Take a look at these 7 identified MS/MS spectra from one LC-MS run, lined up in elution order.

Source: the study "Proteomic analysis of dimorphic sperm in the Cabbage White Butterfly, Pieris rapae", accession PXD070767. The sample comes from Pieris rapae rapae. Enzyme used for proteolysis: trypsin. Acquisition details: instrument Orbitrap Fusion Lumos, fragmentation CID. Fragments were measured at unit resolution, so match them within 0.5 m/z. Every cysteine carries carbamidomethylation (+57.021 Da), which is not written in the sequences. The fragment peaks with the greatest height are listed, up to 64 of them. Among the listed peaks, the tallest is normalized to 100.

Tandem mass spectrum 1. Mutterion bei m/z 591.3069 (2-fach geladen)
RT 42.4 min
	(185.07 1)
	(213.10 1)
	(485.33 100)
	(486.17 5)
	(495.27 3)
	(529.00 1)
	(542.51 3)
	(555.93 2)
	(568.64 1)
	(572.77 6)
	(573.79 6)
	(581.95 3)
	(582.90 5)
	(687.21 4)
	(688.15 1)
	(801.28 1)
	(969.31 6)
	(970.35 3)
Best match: VIPANPCAPSR
ID confidence: very likely
Other contenders: -
Modifications: only the fixed ones | Neutral mass: 1180.599 Da | Residues the ladder does not order: V1-I2, P3-A4, P6-R11
Peak identities:
	(185.07 1) <a2>
	(213.10 1) <b2>
	(485.33 100) <y9++>
	(486.17 5) <n/a>
	(495.27 3) <b5>
	(529.00 1) <n/a>
	(542.51 3) <n/a>
	(555.93 2) <n/a>
	(568.64 1) <n/a>
	(572.77 6) <n/a>
	(573.79 6) <n/a>
	(581.95 3) <n/a>
	(582.90 5) <n/a>
	(687.21 4) <y6>
	(688.15 1) <y6 13C>
	(801.28 1) <y7>
	(969.31 6) <y9>
	(970.35 3) <y9 13C>

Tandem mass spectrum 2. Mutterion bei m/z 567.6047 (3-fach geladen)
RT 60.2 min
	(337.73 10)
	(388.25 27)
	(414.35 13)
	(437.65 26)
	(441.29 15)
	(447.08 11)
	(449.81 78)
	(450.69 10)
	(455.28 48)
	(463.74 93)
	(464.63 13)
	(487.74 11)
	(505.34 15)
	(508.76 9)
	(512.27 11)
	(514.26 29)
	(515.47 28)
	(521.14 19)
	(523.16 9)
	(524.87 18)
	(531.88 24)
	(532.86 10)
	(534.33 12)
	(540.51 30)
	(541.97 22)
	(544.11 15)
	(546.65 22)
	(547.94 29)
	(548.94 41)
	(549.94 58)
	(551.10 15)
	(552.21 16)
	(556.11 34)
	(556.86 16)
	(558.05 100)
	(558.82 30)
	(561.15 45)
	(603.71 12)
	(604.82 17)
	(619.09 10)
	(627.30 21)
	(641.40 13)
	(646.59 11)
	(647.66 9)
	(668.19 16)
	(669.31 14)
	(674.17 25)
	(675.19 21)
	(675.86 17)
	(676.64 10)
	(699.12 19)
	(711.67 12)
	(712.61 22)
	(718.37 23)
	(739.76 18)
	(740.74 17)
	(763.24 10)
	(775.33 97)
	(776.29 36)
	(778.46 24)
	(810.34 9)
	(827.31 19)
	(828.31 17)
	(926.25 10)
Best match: YDRDNYVTINWNK
ID confidence: near certain
Other contenders: -
Modifications: none | Neutral mass: 1699.792 Da | Residues the ladder does not order: Y1-D4, N5-Y6, W11-K13
Peak identities:
	(337.73 10) <n/a>
	(388.25 27) <y6++>
	(414.35 13) <b6++>
	(437.65 26) <y7++>
	(441.29 15) <n/a>
	(447.08 11) <y3>
	(449.81 78) <n/a>
	(450.69 10) <n/a>
	(455.28 48) <n/a>
	(463.74 93) <b7++>
	(464.63 13) <n/a>
	(487.74 11) <n/a>
	(505.34 15) <n/a>
	(508.76 9) <n/a>
	(512.27 11) <n/a>
	(514.26 29) <b8++>
	(515.47 28) <n/a>
	(521.14 19) <n/a>
	(523.16 9) <n/a>
	(524.87 18) <n/a>
	(531.88 24) <n/a>
	(532.86 10) <n/a>
	(534.33 12) <n/a>
	(540.51 30) <n/a>
	(541.97 22) <n/a>
	(544.11 15) <n/a>
	(546.65 22) <n/a>
	(547.94 29) <n/a>
	(548.94 41) <n/a>
	(549.94 58) <b4>
	(551.10 15) <b4 13C>
	(552.21 16) <n/a>
	(556.11 34) <n/a>
	(556.86 16) <n/a>
	(558.05 100) <n/a>
	(558.82 30) <n/a>
	(561.15 45) <y4>
	(603.71 12) <n/a>
	(604.82 17) <n/a>
	(619.09 10) <n/a>
	(627.30 21) <n/a>
	(641.40 13) <n/a>
	(646.59 11) <n/a>
	(647.66 9) <n/a>
	(668.19 16) <n/a>
	(669.31 14) <n/a>
	(674.17 25) <y5>
	(675.19 21) <n/a>
	(675.86 17) <n/a>
	(676.64 10) <n/a>
	(699.12 19) <n/a>
	(711.67 12) <y11++ or b11-H2O++>
	(712.61 22) <n/a>
	(718.37 23) <n/a>
	(739.76 18) <n/a>
	(740.74 17) <n/a>
	(763.24 10) <n/a>
	(775.33 97) <y6>
	(776.29 36) <y6 13C>
	(778.46 24) <n/a>
	(810.34 9) <n/a>
	(827.31 19) <b6>
	(828.31 17) <n/a>
	(926.25 10) <b7>

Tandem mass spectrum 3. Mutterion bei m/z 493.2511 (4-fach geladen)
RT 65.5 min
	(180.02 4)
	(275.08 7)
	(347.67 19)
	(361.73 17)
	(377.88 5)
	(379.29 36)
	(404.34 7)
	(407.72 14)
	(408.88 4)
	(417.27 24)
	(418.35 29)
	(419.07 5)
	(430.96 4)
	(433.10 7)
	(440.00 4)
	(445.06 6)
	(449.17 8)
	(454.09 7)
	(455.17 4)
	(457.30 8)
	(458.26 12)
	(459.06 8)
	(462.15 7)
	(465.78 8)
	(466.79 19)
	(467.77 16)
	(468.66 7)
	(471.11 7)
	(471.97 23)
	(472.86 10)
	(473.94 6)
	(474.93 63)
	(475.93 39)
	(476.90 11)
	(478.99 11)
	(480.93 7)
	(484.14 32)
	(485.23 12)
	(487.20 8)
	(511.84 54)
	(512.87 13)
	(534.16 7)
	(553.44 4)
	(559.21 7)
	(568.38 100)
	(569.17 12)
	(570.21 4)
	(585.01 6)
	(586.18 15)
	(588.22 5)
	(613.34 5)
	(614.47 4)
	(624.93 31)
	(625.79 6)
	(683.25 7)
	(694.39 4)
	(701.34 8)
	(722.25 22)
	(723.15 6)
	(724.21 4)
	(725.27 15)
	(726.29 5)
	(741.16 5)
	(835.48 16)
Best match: TDKDVYIIDENVFDKR
ID confidence: very likely
Other contenders: -
Modifications: none | Neutral mass: 1968.975 Da | Residues the ladder does not order: T1-Y6, D9-F13, D14-R16
Peak identities:
	(180.02 4) <n/a>
	(275.08 7) <n/a>
	(347.67 19) <n/a>
	(361.73 17) <b6++>
	(377.88 5) <n/a>
	(379.29 36) <y9+++>
	(404.34 7) <n/a>
	(407.72 14) <n/a>
	(408.88 4) <n/a>
	(417.27 24) <y10+++>
	(418.35 29) <y3>
	(419.07 5) <n/a>
	(430.96 4) <n/a>
	(433.10 7) <n/a>
	(440.00 4) <n/a>
	(445.06 6) <n/a>
	(449.17 8) <n/a>
	(454.09 7) <n/a>
	(455.17 4) <n/a>
	(457.30 8) <n/a>
	(458.26 12) <n/a>
	(459.06 8) <n/a>
	(462.15 7) <n/a>
	(465.78 8) <n/a>
	(466.79 19) <n/a>
	(467.77 16) <n/a>
	(468.66 7) <n/a>
	(471.11 7) <n/a>
	(471.97 23) <n/a>
	(472.86 10) <n/a>
	(473.94 6) <n/a>
	(474.93 63) <b8++>
	(475.93 39) <n/a>
	(476.90 11) <n/a>
	(478.99 11) <n/a>
	(480.93 7) <n/a>
	(484.14 32) <n/a>
	(485.23 12) <n/a>
	(487.20 8) <n/a>
	(511.84 54) <y8++>
	(512.87 13) <n/a>
	(534.16 7) <n/a>
	(553.44 4) <n/a>
	(559.21 7) <n/a>
	(568.38 100) <y9++>
	(569.17 12) <n/a>
	(570.21 4) <n/a>
	(585.01 6) <n/a>
	(586.18 15) <n/a>
	(588.22 5) <n/a>
	(613.34 5) <n/a>
	(614.47 4) <n/a>
	(624.93 31) <y10++>
	(625.79 6) <n/a>
	(683.25 7) <n/a>
	(694.39 4) <n/a>
	(701.34 8) <n/a>
	(722.25 22) <b6>
	(723.15 6) <b6 13C>
	(724.21 4) <n/a>
	(725.27 15) <n/a>
	(726.29 5) <n/a>
	(741.16 5) <n/a>
	(835.48 16) <b7>

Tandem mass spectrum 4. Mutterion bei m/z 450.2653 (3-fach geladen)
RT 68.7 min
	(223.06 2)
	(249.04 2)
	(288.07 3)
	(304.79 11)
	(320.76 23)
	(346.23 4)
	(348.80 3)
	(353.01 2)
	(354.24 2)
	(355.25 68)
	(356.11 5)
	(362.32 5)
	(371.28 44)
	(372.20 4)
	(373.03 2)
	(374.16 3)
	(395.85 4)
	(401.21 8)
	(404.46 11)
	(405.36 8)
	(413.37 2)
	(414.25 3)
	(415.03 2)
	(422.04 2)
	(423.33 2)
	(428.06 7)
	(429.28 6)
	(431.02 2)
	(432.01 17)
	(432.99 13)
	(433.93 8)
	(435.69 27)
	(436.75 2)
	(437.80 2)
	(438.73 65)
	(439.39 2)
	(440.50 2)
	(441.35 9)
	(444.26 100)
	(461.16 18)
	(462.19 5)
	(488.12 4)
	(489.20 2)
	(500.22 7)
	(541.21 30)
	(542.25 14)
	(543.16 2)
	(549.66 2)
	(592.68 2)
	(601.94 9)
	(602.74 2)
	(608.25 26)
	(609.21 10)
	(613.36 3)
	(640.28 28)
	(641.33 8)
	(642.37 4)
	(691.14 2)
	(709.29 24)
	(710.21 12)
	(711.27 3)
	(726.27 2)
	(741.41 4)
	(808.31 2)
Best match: KLDALVTFSNLK
ID confidence: near certain
Other contenders: -
Modifications: none | Neutral mass: 1347.774 Da | Residues the ladder does not order: K1-A4, N10-K12
Peak identities:
	(223.06 2) <n/a>
	(249.04 2) <n/a>
	(288.07 3) <n/a>
	(304.79 11) <y5++>
	(320.76 23) <b6++>
	(346.23 4) <n/a>
	(348.80 3) <n/a>
	(353.01 2) <n/a>
	(354.24 2) <n/a>
	(355.25 68) <y6++>
	(356.11 5) <n/a>
	(362.32 5) <n/a>
	(371.28 44) <b7++>
	(372.20 4) <n/a>
	(373.03 2) <n/a>
	(374.16 3) <y3>
	(395.85 4) <n/a>
	(401.21 8) <n/a>
	(404.46 11) <y7++>
	(405.36 8) <n/a>
	(413.37 2) <n/a>
	(414.25 3) <n/a>
	(415.03 2) <n/a>
	(422.04 2) <n/a>
	(423.33 2) <n/a>
	(428.06 7) <b4>
	(429.28 6) <n/a>
	(431.02 2) <n/a>
	(432.01 17) <n/a>
	(432.99 13) <n/a>
	(433.93 8) <n/a>
	(435.69 27) <b8-H2O++>
	(436.75 2) <n/a>
	(437.80 2) <n/a>
	(438.73 65) <n/a>
	(439.39 2) <n/a>
	(440.50 2) <n/a>
	(441.35 9) <n/a>
	(444.26 100) <p-H2O+++>
	(461.16 18) <y4>
	(462.19 5) <y4 13C>
	(488.12 4) <n/a>
	(489.20 2) <n/a>
	(500.22 7) <n/a>
	(541.21 30) <b5>
	(542.25 14) <b5 13C>
	(543.16 2) <n/a>
	(549.66 2) <n/a>
	(592.68 2) <n/a>
	(601.94 9) <b11++ or y11-H2O++>
	(602.74 2) <n/a>
	(608.25 26) <y5>
	(609.21 10) <y5 13C>
	(613.36 3) <n/a>
	(640.28 28) <b6>
	(641.33 8) <b6 13C>
	(642.37 4) <n/a>
	(691.14 2) <n/a>
	(709.29 24) <y6>
	(710.21 12) <y6 13C>
	(711.27 3) <n/a>
	(726.27 2) <n/a>
	(741.41 4) <b7>
	(808.31 2) <y7>

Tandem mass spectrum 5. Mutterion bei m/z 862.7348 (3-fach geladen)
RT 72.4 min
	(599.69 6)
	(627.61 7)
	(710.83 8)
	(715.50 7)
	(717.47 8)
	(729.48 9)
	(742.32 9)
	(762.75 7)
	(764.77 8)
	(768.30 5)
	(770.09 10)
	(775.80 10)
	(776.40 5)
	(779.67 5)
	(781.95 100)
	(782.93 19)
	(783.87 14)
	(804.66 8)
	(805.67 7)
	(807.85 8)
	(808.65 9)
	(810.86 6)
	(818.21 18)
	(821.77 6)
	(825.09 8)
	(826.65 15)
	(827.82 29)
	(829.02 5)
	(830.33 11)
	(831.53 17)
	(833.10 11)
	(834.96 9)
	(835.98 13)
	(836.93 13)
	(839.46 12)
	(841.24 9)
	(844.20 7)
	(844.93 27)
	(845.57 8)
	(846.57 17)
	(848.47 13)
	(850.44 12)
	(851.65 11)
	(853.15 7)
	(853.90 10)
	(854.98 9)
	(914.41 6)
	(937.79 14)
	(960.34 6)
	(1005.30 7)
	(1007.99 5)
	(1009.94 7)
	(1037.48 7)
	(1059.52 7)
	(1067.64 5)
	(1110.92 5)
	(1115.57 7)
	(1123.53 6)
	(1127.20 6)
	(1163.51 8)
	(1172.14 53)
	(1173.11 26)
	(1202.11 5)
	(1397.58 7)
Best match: DGAPEEIILNSHLPADNSGGDSSYK
ID confidence: very likely
Other contenders: -
Modifications: none | Neutral mass: 2585.183 Da | Residues the ladder does not order: D1-A3, E5-L9, N10-A15, N17-K25
Peak identities:
	(599.69 6) <n/a>
	(627.61 7) <n/a>
	(710.83 8) <n/a>
	(715.50 7) <n/a>
	(717.47 8) <n/a>
	(729.48 9) <n/a>
	(742.32 9) <n/a>
	(762.75 7) <n/a>
	(764.77 8) <n/a>
	(768.30 5) <n/a>
	(770.09 10) <n/a>
	(775.80 10) <n/a>
	(776.40 5) <n/a>
	(779.67 5) <b15++>
	(781.95 100) <y22+++>
	(782.93 19) <n/a>
	(783.87 14) <n/a>
	(804.66 8) <n/a>
	(805.67 7) <n/a>
	(807.85 8) <n/a>
	(808.65 9) <n/a>
	(810.86 6) <n/a>
	(818.21 18) <n/a>
	(821.77 6) <n/a>
	(825.09 8) <y16++>
	(826.65 15) <n/a>
	(827.82 29) <n/a>
	(829.02 5) <n/a>
	(830.33 11) <n/a>
	(831.53 17) <n/a>
	(833.10 11) <n/a>
	(834.96 9) <n/a>
	(835.98 13) <n/a>
	(836.93 13) <n/a>
	(839.46 12) <n/a>
	(841.24 9) <n/a>
	(844.20 7) <n/a>
	(844.93 27) <n/a>
	(845.57 8) <n/a>
	(846.57 17) <n/a>
	(848.47 13) <n/a>
	(850.44 12) <n/a>
	(851.65 11) <n/a>
	(853.15 7) <n/a>
	(853.90 10) <n/a>
	(854.98 9) <n/a>
	(914.41 6) <y9>
	(937.79 14) <b18++ or y18++>
	(960.34 6) <n/a>
	(1005.30 7) <n/a>
	(1007.99 5) <n/a>
	(1009.94 7) <n/a>
	(1037.48 7) <n/a>
	(1059.52 7) <n/a>
	(1067.64 5) <n/a>
	(1110.92 5) <n/a>
	(1115.57 7) <n/a>
	(1123.53 6) <y21++>
	(1127.20 6) <n/a>
	(1163.51 8) <n/a>
	(1172.14 53) <y22++>
	(1173.11 26) <n/a>
	(1202.11 5) <n/a>
	(1397.58 7) <n/a>

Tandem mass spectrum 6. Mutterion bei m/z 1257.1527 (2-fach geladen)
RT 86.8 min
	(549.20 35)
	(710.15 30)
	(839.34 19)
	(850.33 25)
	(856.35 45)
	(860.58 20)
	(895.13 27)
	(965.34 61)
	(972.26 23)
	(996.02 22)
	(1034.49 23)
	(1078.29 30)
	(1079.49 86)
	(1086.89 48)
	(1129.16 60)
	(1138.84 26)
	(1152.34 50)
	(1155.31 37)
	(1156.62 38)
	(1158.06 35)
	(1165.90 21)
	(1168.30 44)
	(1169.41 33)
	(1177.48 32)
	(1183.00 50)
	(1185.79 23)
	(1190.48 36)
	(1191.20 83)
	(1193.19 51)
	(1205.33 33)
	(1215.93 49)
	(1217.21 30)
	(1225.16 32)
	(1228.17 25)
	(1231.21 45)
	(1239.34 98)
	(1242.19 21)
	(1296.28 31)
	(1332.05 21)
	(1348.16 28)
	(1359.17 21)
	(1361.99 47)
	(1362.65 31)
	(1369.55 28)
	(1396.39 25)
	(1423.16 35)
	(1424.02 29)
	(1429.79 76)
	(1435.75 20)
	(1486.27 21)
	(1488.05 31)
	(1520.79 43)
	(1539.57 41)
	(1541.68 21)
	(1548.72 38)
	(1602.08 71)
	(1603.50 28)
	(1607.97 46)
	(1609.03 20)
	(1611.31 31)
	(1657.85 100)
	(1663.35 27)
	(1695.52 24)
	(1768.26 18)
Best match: AAASALQDQPVVNAVIDGNEIVYR
ID confidence: very likely
Other contenders: -
Modifications: none | Neutral mass: 2512.291 Da | Residues the ladder does not order: A1-Q9, P10-V12, N13-A14, G18-R24
Peak identities:
	(549.20 35) <n/a>
	(710.15 30) <b8-H2O>
	(839.34 19) <b9-NH3>
	(850.33 25) <y7>
	(856.35 45) <b9>
	(860.58 20) <n/a>
	(895.13 27) <n/a>
	(965.34 61) <y8>
	(972.26 23) <n/a>
	(996.02 22) <n/a>
	(1034.49 23) <b11-H2O>
	(1078.29 30) <y9>
	(1079.49 86) <n/a>
	(1086.89 48) <n/a>
	(1129.16 60) <n/a>
	(1138.84 26) <n/a>
	(1152.34 50) <n/a>
	(1155.31 37) <n/a>
	(1156.62 38) <n/a>
	(1158.06 35) <n/a>
	(1165.90 21) <n/a>
	(1168.30 44) <n/a>
	(1169.41 33) <n/a>
	(1177.48 32) <y10>
	(1183.00 50) <n/a>
	(1185.79 23) <n/a>
	(1190.48 36) <n/a>
	(1191.20 83) <n/a>
	(1193.19 51) <n/a>
	(1205.33 33) <n/a>
	(1215.93 49) <n/a>
	(1217.21 30) <n/a>
	(1225.16 32) <n/a>
	(1228.17 25) <n/a>
	(1231.21 45) <n/a>
	(1239.34 98) <n/a>
	(1242.19 21) <n/a>
	(1296.28 31) <n/a>
	(1332.05 21) <n/a>
	(1348.16 28) <n/a>
	(1359.17 21) <n/a>
	(1361.99 47) <n/a>
	(1362.65 31) <y12>
	(1369.55 28) <n/a>
	(1396.39 25) <n/a>
	(1423.16 35) <n/a>
	(1424.02 29) <n/a>
	(1429.79 76) <n/a>
	(1435.75 20) <b15>
	(1486.27 21) <n/a>
	(1488.05 31) <n/a>
	(1520.79 43) <n/a>
	(1539.57 41) <n/a>
	(1541.68 21) <n/a>
	(1548.72 38) <b16>
	(1602.08 71) <n/a>
	(1603.50 28) <n/a>
	(1607.97 46) <n/a>
	(1609.03 20) <n/a>
	(1611.31 31) <n/a>
	(1657.85 100) <y15>
	(1663.35 27) <n/a>
	(1695.52 24) <n/a>
	(1768.26 18) <n/a>

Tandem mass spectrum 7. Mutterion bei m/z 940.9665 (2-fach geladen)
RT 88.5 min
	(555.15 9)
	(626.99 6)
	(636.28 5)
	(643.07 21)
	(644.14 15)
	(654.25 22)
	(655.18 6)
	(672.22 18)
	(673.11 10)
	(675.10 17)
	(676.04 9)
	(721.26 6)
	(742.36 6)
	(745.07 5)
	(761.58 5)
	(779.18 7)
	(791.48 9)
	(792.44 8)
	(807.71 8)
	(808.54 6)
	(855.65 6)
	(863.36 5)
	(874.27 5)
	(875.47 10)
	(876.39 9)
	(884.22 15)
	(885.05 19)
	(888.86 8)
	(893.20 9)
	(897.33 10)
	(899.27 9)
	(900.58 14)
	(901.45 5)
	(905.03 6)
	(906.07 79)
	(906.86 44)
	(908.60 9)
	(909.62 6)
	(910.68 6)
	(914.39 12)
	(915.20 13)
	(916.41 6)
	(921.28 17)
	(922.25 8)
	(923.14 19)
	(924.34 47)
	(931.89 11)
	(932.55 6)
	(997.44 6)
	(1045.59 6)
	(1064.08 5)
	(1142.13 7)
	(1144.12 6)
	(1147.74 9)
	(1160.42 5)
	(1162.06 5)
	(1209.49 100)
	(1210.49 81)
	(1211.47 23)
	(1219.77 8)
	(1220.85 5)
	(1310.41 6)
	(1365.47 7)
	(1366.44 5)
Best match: EGLTDGVPDIYFGGEAIK
ID confidence: very likely
Other contenders: -
Modifications: none | Neutral mass: 1879.918 Da | Residues the ladder does not order: E1-L3, T4-D5, G6-V7, P8-Y11, F12-K18
Peak identities:
	(555.15 9) <b6-H2O>
	(626.99 6) <n/a>
	(636.28 5) <n/a>
	(643.07 21) <n/a>
	(644.14 15) <n/a>
	(654.25 22) <b7-H2O>
	(655.18 6) <b7-H2O 13C>
	(672.22 18) <b7>
	(673.11 10) <b7 13C>
	(675.10 17) <n/a>
	(676.04 9) <n/a>
	(721.26 6) <y7>
	(742.36 6) <n/a>
	(745.07 5) <n/a>
	(761.58 5) <n/a>
	(779.18 7) <n/a>
	(791.48 9) <y15++>
	(792.44 8) <n/a>
	(807.71 8) <n/a>
	(808.54 6) <n/a>
	(855.65 6) <n/a>
	(863.36 5) <n/a>
	(874.27 5) <n/a>
	(875.47 10) <n/a>
	(876.39 9) <n/a>
	(884.22 15) <b9 or y8>
	(885.05 19) <n/a>
	(888.86 8) <n/a>
	(893.20 9) <n/a>
	(897.33 10) <n/a>
	(899.27 9) <n/a>
	(900.58 14) <n/a>
	(901.45 5) <n/a>
	(905.03 6) <n/a>
	(906.07 79) <n/a>
	(906.86 44) <n/a>
	(908.60 9) <n/a>
	(909.62 6) <n/a>
	(910.68 6) <n/a>
	(914.39 12) <n/a>
	(915.20 13) <n/a>
	(916.41 6) <n/a>
	(921.28 17) <n/a>
	(922.25 8) <n/a>
	(923.14 19) <n/a>
	(924.34 47) <n/a>
	(931.89 11) <p-H2O++>
	(932.55 6) <n/a>
	(997.44 6) <n/a>
	(1045.59 6) <n/a>
	(1064.08 5) <n/a>
	(1142.13 7) <n/a>
	(1144.12 6) <n/a>
	(1147.74 9) <n/a>
	(1160.42 5) <b11>
	(1162.06 5) <n/a>
	(1209.49 100) <y11>
	(1210.49 81) <y11 13C>
	(1211.47 23) <n/a>
	(1219.77 8) <n/a>
	(1220.85 5) <n/a>
	(1310.41 6) <n/a>
	(1365.47 7) <y13>
	(1366.44 5) <y13 13C>